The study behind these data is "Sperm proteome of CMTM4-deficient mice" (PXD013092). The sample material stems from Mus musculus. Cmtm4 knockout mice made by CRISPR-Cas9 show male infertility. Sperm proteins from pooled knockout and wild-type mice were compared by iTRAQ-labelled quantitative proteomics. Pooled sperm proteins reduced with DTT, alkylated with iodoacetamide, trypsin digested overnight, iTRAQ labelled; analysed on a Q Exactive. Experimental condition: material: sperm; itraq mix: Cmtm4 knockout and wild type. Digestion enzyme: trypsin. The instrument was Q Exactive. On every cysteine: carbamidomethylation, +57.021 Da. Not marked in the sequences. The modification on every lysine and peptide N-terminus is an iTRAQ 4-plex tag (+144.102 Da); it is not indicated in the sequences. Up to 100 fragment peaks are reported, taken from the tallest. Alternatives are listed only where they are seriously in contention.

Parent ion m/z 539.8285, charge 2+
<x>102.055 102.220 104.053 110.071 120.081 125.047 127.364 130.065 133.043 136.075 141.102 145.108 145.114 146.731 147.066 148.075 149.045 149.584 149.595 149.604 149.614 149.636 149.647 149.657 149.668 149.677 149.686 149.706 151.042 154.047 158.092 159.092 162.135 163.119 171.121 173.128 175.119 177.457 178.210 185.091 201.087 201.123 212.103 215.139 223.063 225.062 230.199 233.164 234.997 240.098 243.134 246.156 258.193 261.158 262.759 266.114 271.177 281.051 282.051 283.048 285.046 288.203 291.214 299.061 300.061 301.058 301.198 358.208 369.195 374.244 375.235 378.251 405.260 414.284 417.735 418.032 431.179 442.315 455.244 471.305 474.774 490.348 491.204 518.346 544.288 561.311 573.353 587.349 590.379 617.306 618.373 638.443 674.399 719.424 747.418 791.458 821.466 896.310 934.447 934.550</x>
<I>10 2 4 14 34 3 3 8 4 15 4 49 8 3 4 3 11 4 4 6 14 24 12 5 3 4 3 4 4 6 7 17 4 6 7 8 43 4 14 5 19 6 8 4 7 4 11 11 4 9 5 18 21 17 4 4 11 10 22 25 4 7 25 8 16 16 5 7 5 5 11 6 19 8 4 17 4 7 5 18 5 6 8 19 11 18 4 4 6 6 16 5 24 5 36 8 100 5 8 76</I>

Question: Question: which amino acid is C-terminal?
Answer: Arginine, written R.

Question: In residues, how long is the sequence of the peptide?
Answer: Its length is 7 residues.

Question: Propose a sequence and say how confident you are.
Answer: IFLWSLR (98%)

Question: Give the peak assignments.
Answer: immonium F at 120.08; whole tag at 145.11; y1-NH3 at 158.09; immonium W at 159.09; y1 at 175.12; a1 at 230.20; b1 at 258.19; y2-NH3 at 271.18; y2 at 288.20; y3-NH3 at 358.21; y3 at 375.24; b2 at 405.26; a3 at 490.35; b3 at 518.35; y4-NH3 at 544.29; y4 at 561.31; y5 at 674.40; b5 at 791.46; y6 at 821.47

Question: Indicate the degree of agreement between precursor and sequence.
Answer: The deviation from the calculated m/z of 539.8301 is -3.0 ppm.